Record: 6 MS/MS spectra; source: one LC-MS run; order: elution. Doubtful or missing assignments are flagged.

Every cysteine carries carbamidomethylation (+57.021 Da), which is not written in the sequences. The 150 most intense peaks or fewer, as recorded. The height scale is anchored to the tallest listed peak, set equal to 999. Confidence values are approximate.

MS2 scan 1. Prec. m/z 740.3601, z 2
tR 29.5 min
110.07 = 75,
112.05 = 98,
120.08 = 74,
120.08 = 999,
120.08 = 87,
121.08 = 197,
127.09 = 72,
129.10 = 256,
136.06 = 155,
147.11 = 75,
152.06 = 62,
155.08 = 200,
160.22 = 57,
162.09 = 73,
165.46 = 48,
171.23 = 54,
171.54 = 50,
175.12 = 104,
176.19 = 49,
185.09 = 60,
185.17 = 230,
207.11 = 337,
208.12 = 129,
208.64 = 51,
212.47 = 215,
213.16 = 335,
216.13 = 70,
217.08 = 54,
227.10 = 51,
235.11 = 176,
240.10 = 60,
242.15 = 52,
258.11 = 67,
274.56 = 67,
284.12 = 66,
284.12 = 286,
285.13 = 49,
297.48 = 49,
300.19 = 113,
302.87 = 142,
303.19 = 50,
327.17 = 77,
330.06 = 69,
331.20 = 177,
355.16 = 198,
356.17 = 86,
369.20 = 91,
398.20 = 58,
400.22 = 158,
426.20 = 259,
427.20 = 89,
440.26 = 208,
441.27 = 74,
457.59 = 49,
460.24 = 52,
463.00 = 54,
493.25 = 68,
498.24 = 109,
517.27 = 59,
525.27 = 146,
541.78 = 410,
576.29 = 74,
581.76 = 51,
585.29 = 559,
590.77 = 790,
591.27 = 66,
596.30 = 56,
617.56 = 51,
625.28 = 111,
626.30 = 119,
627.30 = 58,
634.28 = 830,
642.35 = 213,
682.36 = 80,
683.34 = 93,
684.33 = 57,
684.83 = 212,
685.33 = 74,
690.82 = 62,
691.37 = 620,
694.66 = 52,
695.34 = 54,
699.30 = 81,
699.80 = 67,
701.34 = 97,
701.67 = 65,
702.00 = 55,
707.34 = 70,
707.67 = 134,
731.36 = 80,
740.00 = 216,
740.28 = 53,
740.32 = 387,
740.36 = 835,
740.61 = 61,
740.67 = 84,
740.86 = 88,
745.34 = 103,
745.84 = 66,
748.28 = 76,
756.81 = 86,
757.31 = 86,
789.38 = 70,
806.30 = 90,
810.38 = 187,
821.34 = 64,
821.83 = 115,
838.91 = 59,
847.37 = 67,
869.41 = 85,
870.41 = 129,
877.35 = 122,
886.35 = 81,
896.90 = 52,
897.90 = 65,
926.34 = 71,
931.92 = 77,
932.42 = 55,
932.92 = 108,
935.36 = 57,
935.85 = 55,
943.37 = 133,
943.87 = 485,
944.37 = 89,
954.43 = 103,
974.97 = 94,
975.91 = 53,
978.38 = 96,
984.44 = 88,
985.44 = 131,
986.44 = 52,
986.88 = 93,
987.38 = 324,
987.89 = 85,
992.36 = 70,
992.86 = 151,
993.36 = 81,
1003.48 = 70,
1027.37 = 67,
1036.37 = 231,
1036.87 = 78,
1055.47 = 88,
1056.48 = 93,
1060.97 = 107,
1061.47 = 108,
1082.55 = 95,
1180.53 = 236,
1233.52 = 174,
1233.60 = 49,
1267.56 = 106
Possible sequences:
- VLSPEGSPSKS[Phospho]PSK (95%)
Fragment ions: 740.36 (p++) | 634.28 (y12++) | 590.77 (y11++) | 691.37 (p-H3PO4++) | 585.29 (y12-H3PO4++) | 541.78 (y11-H3PO4++) | 213.16 (b2) | 284.12 (int(PEG)) | 129.10 (y1-H2O) | 1180.53 (y11) | 185.17 (a2) | 810.38 (y7) | 331.20 (y3) | 400.22 (y4-H3PO4) | 300.19 (b3) | 625.28 (y12-H2O++) | 1267.56 (y12) | 954.43 (y9) | 1082.55 (y11-H3PO4) | 740.86 (p++ isotope) | 731.36 (p-H2O++) | 147.11 (y1) | 216.13 (y2-H2O) | 493.25 (y10-H3PO4++) | 591.27 (y11++ isotope) | 690.82 (y13++) | 581.76 (y11-H2O++) | 285.13 (int(PEG) isotope)

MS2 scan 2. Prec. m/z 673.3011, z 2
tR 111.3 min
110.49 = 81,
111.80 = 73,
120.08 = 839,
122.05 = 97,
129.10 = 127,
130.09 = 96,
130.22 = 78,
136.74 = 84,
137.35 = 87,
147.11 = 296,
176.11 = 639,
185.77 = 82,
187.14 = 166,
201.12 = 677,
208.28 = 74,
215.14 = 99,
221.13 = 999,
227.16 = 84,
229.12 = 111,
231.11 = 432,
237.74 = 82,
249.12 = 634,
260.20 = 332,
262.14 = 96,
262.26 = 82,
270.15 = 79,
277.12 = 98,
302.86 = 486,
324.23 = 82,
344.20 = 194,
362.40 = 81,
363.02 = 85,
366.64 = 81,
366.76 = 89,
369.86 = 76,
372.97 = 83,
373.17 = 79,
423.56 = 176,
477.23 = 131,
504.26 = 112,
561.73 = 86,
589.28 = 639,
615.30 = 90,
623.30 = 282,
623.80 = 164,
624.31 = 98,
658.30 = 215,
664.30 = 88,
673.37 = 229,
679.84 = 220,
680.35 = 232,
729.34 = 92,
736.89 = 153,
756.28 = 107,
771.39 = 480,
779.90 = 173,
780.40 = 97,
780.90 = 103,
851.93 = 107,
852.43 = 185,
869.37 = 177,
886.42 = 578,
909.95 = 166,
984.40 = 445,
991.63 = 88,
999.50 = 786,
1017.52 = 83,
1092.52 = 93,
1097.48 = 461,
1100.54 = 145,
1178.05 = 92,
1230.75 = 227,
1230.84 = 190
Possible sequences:
- FTLDLS[Phospho]PTEDK (99%)
Fragment ions: 221.13 (a2) | 120.08 (Imm-F) | 999.50 (y9-H3PO4) | 201.12 (int(LD-CO)) | 589.28 (y5) | 249.12 (b2) | 886.42 (y8-H3PO4) | 771.39 (y7-H3PO4) | 1097.48 (y9) | 984.40 (y8) | 231.11 (b2-H2O) | 147.11 (y1) | 658.30 (y6-H3PO4) | 344.20 (b3-H2O) | 869.37 (y7) | 187.14 (int(TL-CO)) | 1100.54 (y10-H3PO4) | 477.23 (b4) | 129.10 (y1-H2O) | 229.12 (int(LD)) | 756.28 (y6) | 215.14 (int(TL)) | 262.14 (y2) | 130.09 (y1-NH3) | 664.30 (p-H2O++) | 373.17 (y3-H2O)

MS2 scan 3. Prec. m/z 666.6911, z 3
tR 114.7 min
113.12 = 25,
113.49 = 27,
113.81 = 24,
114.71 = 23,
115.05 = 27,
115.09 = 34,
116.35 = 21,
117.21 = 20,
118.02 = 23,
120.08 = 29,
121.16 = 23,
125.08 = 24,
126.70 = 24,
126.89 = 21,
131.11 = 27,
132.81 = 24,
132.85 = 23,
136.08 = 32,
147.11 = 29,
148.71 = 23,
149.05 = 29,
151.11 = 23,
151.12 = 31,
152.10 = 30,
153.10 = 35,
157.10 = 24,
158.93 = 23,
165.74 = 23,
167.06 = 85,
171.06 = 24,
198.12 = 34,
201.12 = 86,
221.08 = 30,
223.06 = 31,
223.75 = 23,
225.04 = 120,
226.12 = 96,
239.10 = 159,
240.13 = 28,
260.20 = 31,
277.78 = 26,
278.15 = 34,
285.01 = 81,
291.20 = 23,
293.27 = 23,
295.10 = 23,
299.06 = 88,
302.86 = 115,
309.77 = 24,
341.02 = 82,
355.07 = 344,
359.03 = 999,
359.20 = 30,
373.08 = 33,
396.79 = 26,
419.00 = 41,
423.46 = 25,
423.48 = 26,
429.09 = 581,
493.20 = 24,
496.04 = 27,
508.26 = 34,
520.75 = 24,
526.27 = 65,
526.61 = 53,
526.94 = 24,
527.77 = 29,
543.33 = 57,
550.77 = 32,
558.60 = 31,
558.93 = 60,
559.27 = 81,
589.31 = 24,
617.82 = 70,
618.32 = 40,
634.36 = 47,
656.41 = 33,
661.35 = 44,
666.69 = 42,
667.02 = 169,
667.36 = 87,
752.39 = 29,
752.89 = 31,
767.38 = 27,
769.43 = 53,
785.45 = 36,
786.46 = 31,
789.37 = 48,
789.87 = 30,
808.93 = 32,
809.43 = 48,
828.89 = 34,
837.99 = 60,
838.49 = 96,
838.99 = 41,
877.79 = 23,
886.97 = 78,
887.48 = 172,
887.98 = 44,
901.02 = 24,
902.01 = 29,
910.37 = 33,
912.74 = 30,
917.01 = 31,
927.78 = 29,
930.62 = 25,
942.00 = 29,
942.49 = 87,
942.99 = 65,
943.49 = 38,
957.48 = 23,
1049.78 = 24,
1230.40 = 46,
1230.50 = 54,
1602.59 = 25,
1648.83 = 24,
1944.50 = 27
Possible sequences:
- PQGVIRS[Phospho]PQGLELALPSR (90%)
Fragment ions: 838.49 (y16-H3PO4++ isotope) | 226.12 (b2) | 942.49 (y17-NH3++) | 886.97 (y16++) | 942.99 (y17-NH3++ isotope) | 837.99 (y16-H3PO4++) | 543.33 (y5) | 809.43 (y14++ isotope) | 634.36 (b6-NH3) | 666.69 (p+++) | 838.99 (y16-H3PO4++ 2nd isotope) | 943.49 (y17-NH3++ 2nd isotope) | 785.45 (y7) | 198.12 (a2) | 656.41 (y6) | 808.93 (y14++) | 550.77 (b10++) | 752.89 (y13++ isotope) | 786.46 (y7 isotope) | 359.20 (y3) | 902.01 (y17-H3PO4++) | 752.39 (y13++) | 942.00 (y17-H2O++)

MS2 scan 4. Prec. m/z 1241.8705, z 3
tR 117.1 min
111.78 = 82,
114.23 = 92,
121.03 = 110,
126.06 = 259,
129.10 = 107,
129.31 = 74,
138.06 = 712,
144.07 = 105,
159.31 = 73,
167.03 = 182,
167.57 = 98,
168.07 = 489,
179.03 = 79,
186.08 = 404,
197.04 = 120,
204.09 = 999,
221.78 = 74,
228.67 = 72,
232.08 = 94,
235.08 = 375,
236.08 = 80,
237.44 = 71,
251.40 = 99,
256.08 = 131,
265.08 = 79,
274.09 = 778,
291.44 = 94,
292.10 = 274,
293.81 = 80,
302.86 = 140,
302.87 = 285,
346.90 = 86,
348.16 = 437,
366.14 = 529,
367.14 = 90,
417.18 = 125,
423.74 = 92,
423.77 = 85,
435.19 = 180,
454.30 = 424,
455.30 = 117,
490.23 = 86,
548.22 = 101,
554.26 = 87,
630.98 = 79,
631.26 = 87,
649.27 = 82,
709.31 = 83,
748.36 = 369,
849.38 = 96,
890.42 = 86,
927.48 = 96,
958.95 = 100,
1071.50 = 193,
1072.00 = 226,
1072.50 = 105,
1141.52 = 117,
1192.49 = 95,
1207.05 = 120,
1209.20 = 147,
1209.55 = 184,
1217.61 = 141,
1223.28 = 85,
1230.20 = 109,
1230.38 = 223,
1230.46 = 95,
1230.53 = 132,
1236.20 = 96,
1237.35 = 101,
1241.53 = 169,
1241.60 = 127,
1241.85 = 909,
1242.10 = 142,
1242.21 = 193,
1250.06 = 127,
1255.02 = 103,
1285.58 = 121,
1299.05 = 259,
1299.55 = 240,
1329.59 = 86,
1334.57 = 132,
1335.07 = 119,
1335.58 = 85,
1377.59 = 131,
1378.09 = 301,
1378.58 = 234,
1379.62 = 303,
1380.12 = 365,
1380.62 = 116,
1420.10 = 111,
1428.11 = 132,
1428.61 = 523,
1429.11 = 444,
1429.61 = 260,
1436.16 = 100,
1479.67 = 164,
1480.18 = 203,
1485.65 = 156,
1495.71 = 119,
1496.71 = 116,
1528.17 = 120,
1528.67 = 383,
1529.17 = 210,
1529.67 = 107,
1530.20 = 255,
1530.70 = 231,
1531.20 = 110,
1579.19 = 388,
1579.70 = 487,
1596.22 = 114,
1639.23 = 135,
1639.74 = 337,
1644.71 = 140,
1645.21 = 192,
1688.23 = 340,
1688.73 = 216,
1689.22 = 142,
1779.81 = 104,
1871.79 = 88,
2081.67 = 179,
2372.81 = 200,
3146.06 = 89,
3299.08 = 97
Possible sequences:
- M[Oxidation]SLSMTSITSASEAS[Phospho]PEHGPEPGPEDSVEACPPIK picked at isotope +2 (85%)
Fragment ions: 1428.61 (y27++ isotope) | 1429.11 (y27++ 2nd isotope) | 348.16 (b3) | 454.30 (y4) | 1528.67 (y29++ isotope) | 235.08 (b2) | 748.36 (y14++) | 1378.09 (y26++ isotope) | 1429.61 (y27++ 3rd isotope) | 1378.58 (y26++ 2nd isotope) | 1072.00 (y20++ isotope) | 1529.17 (y29++ 2nd isotope) | 1071.50 (y20++) | 435.19 (b4) | 1428.11 (y27++) | 1377.59 (y26++) | 417.18 (b4-H2O) | 1528.17 (y29++) | 1495.71 (y14) | 1141.52 (y22-H3PO4++) | 455.30 (y4 isotope) | 1496.71 (y14 isotope) | 129.10 (y1-H2O) | 1529.67 (y29++ 3rd isotope) | 1072.50 (y20++ 2nd isotope) | 548.22 (b5-H2O) | 849.38 (b8-H2O) | 649.27 (b6-H2O) | 236.08 (b2 isotope)

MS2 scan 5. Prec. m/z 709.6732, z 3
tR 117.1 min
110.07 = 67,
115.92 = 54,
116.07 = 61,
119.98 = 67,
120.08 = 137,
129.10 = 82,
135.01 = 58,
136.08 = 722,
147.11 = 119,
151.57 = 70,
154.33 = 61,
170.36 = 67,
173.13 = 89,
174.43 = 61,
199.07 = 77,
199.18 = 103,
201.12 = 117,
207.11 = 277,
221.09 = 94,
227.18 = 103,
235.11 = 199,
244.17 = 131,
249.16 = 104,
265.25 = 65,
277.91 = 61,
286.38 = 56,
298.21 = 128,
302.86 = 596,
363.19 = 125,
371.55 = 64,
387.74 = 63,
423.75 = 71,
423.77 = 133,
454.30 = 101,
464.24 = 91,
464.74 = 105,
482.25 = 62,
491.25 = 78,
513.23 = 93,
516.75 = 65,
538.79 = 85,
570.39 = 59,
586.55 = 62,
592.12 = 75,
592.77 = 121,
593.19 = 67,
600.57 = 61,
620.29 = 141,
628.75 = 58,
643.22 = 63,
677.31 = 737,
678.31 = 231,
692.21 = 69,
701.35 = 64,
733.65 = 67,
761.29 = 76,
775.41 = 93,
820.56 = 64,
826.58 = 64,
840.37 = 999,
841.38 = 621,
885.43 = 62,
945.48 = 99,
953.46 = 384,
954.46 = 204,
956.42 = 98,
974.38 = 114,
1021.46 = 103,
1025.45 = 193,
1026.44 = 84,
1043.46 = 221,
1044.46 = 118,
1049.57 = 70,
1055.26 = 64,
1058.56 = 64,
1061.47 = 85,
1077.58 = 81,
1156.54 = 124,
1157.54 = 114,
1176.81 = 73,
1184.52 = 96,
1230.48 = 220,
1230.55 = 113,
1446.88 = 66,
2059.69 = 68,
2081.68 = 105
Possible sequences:
- LIHNDS[Phospho]LTSLIYGEQSEK (95%)
Fragment ions: 840.37 (y7) | 677.31 (y6) | 136.08 (Imm-Y) | 841.38 (y7 isotope) | 953.46 (y8) | 678.31 (y6 isotope) | 1043.46 (b9-H2O) | 954.46 (y8 isotope) | 620.29 (y5) | 363.19 (y3) | 1156.54 (b10-H2O) | 147.11 (y1) | 1044.46 (b9-H2O isotope) | 201.12 (int(SL)) | 1157.54 (b10-H2O isotope) | 227.18 (b2) | 199.18 (a2) | 956.42 (b8-H2O) | 221.09 (int(YG)) | 775.41 (b7-H3PO4) | 173.13 (int(SL-CO)) | 538.79 (b10-H3PO4++) | 1061.47 (b9) | 129.10 (y1-H2O) | 491.25 (y4) | 110.07 (Imm-H) | 482.25 (b9-H3PO4++)

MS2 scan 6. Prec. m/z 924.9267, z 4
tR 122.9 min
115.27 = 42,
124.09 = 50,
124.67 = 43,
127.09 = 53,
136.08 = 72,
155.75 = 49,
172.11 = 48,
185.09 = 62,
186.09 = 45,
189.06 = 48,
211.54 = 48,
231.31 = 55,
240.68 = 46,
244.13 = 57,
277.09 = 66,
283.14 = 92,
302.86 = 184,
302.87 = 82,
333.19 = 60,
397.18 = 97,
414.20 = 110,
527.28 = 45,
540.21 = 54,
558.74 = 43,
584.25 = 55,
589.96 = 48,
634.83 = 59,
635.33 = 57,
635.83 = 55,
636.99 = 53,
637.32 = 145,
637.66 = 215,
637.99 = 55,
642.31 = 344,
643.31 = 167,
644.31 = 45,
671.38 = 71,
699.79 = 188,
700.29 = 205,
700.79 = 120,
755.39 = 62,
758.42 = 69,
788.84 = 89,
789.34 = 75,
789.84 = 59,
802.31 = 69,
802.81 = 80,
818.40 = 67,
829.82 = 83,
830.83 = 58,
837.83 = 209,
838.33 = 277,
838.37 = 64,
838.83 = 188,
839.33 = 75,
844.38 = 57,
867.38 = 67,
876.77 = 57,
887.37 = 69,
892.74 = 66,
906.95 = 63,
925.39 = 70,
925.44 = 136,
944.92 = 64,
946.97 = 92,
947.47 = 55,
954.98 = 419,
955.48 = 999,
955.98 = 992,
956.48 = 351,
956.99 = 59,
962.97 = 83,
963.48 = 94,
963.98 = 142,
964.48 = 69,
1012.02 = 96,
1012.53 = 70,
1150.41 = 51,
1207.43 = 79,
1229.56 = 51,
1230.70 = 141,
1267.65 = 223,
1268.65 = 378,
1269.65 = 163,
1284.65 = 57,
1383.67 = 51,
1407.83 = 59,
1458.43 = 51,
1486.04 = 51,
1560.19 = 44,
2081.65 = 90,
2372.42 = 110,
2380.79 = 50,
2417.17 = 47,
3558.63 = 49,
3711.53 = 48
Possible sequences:
- M[Oxidation]EPPS[Phospho]PTQEGGPGQNALPSTQLDPGGALMAHESGLK picked at isotope +1 (50%)
Fragment ions: 955.48 (y19++ isotope) | 955.98 (y19++ 2nd isotope) | 954.98 (y19++) | 1268.65 (y13 isotope) | 956.48 (y19++ 3rd isotope) | 1267.65 (y13) | 637.66 (y19+++ 2nd isotope) | 1269.65 (y13 2nd isotope) | 637.32 (y19+++ isotope) | 1207.43 (b11) | 277.09 (b2) | 637.99 (y19+++ 3rd isotope) | 540.21 (b5-H3PO4) | 636.99 (y19+++) | 1150.41 (b10)

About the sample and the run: Sample origin: Homo sapiens. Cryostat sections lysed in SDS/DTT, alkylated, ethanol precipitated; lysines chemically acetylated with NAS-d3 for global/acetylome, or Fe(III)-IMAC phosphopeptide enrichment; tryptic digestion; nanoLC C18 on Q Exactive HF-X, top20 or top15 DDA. The sample: material: brain tissue, entorhinal cortex; clinical group: Alzheimer's disease (Braak stage III-IV); extract: Fe(III)-IMAC phosphopeptide enrichment. Proteolysis: trypsin. The experiment used HCD for fragmentation.